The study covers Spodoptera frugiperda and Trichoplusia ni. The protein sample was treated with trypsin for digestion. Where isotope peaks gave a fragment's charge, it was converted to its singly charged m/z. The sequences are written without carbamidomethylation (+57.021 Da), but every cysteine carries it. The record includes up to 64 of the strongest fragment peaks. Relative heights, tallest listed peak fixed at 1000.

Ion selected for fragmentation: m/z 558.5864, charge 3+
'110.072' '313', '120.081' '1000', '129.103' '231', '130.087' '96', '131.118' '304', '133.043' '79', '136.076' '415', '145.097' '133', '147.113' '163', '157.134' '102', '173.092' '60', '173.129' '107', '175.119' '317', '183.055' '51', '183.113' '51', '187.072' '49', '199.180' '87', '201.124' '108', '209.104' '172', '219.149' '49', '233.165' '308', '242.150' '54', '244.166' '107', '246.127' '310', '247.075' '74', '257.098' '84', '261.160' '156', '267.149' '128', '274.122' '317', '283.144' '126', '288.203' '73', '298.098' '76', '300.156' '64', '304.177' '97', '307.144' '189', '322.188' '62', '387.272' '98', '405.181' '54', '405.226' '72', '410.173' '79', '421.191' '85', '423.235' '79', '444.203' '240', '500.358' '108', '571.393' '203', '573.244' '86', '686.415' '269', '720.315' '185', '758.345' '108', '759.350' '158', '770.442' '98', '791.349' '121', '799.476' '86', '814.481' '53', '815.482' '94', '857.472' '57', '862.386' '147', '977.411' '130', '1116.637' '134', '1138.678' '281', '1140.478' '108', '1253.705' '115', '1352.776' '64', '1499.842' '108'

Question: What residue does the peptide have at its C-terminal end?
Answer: K = lysine.

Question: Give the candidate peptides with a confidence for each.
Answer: LCLFYDAAFEHCK
Confidence: firm

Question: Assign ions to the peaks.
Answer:
  147.113 y1
  307.144 y2
  444.203 y3
  573.244 y4
  720.315 y5
  791.349 y6
  862.386 y7
  977.411 y8
  1140.478 y9
  274.122 b2
  129.103 y1-H2O
  130.087 y1-NH3
  246.127 a2
  187.072 int. DA
  233.165 int. LF-CO
  261.160 int. LF
  298.098 int. HC
  421.191 int. CLF
  110.072 imm H
  120.081 imm F
  133.043 imm C(cam)
  136.076 imm Y

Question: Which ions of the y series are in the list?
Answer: y1, y2, y3, y4, y5, y6, y7, y8 and y9.

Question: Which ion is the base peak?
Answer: At m/z 120.081 the ion is imm F, which denotes the immonium ion of phenylalanine.

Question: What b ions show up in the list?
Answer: b2.